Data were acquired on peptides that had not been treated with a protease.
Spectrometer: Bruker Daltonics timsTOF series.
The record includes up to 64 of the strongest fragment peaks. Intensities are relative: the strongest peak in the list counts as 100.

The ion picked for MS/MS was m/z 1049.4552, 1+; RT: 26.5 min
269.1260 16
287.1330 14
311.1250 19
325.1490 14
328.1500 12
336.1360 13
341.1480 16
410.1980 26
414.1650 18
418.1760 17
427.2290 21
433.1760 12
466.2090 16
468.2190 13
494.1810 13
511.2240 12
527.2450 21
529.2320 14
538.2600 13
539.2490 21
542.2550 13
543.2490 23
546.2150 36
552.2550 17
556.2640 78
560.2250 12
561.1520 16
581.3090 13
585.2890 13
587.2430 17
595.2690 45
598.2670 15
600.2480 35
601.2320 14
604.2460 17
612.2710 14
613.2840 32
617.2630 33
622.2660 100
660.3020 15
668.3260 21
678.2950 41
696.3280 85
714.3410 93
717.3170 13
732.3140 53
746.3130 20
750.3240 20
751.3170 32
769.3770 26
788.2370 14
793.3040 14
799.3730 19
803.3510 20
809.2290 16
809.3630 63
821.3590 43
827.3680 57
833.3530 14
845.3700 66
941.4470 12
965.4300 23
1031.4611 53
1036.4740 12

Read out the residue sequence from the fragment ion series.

In neutral form, the 1+ precursor at m/z 1049.4552 has a mass of 1048.448 Da.

y ladder (C-terminus first), start = water + proton (19.018):
y2 336.1360: +317.1182 = a gap consistent with M + W
y(n) 622.2660: +286.1300 = an open gap
y(n) 750.3240: +128.0580 = Q
y(n) 821.3590: +71.0350 = A
End of the y ladder to MH+: 228.10 = a gap consistent with D + L/I, or E + V, or M + P, or N + N

b series, N-terminal end first, starting from the mass of a proton (1.007):
b(n) 556.2640: +555.2567 = an open gap
b(n) 613.2840: +57.0200 = G
b(n) 714.3410: +101.0570 = T
b(n) 845.3700: +131.0290 = M
MH+ less water exceeds the last b ion by 186.07, corresponding to W

Given the precursor mass, the b ion at 556.2640 and the y ion at 622.2660 break bonds that are 128.07 apart: Q

That gives <228.10>AQQGTMW; these steps do not settle the rest.

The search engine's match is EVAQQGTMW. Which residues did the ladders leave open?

228.10 Da is EV, whose residues add up to 228.111.
The whole peptide comes to 1048.465 Da, against 1048.448 measured.

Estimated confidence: 99%
Identified fragments: 269.1260 = int QGT-H2O, 287.1330 = int QGT, 336.1360 = y2, 410.1980 = b4-H2O, 418.1760 = int QGTM, 427.2290 = int VAQQ, 538.2600 = b5-H2O, 539.2490 = b5-NH3, 556.2640 = b5, 585.2890 = a6, 595.2690 = b6-H2O, 604.2460 = y5-H2O, 613.2840 = b6, 622.2660 = y5, 696.3280 = b7-H2O, 714.3410 = b7, 732.3140 = y6-H2O, 750.3240 = y6, 803.3510 = y7-H2O, 821.3590 = y7, 827.3680 = b8-H2O, 845.3700 = b8, 1031.4611 = p-H2O